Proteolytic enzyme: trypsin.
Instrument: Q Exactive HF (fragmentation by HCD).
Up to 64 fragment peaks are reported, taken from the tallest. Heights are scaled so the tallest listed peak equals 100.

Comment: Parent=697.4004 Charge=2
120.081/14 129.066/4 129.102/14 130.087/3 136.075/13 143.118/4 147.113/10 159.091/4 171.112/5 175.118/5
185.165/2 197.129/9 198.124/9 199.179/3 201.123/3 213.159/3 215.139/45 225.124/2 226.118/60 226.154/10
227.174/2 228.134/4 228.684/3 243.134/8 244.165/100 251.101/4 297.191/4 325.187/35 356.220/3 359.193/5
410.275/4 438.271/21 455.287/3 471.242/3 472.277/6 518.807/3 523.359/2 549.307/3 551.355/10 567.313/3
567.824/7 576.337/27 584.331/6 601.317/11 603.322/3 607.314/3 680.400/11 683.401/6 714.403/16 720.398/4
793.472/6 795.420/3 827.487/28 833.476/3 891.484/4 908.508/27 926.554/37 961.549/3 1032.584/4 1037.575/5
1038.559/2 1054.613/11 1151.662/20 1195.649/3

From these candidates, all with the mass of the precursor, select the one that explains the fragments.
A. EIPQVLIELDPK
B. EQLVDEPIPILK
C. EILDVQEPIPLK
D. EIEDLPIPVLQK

Answer: A

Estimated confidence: confident
Explained peaks:
129.102  y1-H2O
130.087  y1-NH3
147.113  y1
185.165  internal-VL-CO
198.124  internal-PQ-CO
199.179  internal-LI-CO
213.159  internal-VL
215.139  a2
225.124  b2-H2O
226.118  internal-PQ
226.154  y2-H2O
227.174  internal-LI
228.134  internal-QV
243.134  b2
244.165  y2
325.187  internal-PQV
356.220  internal-LIE
359.193  y3
438.271  internal-IPQV
455.287  internal-VLIE
471.242  internal-IELD
472.277  y4
518.807  y9-H2O 2+
549.307  b5-H2O
551.355  internal-PQVLI
567.313  b5
567.824  y10-NH3 2+
576.337  y10 2+
601.317  y5
680.400  b6
714.403  y6
827.487  y7
926.554  y8
1054.613  y9
1151.662  y10